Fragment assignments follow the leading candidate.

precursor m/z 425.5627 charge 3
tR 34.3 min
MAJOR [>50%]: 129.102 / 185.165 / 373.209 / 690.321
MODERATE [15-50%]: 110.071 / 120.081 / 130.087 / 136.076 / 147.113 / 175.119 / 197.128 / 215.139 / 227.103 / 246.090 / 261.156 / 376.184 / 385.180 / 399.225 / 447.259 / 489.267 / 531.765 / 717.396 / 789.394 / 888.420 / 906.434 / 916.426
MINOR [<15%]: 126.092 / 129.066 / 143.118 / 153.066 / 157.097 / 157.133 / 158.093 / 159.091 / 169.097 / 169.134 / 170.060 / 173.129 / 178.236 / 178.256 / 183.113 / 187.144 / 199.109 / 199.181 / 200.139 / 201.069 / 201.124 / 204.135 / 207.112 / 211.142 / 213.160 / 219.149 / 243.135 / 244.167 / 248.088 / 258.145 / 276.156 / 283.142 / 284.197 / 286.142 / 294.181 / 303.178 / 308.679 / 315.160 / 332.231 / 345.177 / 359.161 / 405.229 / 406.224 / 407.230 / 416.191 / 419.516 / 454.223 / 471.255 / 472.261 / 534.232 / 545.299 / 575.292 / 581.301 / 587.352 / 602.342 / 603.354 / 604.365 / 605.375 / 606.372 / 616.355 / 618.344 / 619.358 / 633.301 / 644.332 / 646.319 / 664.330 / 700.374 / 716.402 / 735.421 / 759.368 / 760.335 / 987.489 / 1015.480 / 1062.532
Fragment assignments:
147.113 → y1
276.156 → y2
373.209 → y3
644.332 → y5
759.368 → y6
906.434 → y7
1062.532 → y9
531.765 → y9++
581.301 → y10++
213.160 → b2
129.102 → y1-H2O
130.087 → y1-NH3
258.145 → y2-H2O
888.420 → y7-H2O
987.489 → y8-H2O
185.165 → a2
534.232 → FDRD internal
120.081 → immonium F
Top hit: IVGVFDRDPEK (confidence 0.99)
Mods: none
Calculated monoisotopic mass: 1273.6667 Da
Precursor mass error: -0.3 ppm
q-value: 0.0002
Precursor neutral mass: 1273.666 Da
Stretches of unproven order: G3-V4, R7-D8

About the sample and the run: Derived from Moorella thermoacetica ATCC 39073. The sample: strain: ATCC 39073. The digest was prepared with trypsin. Tandem mass spectra were obtained on Orbitrap Fusion Lumos by means of HCD fragmentation.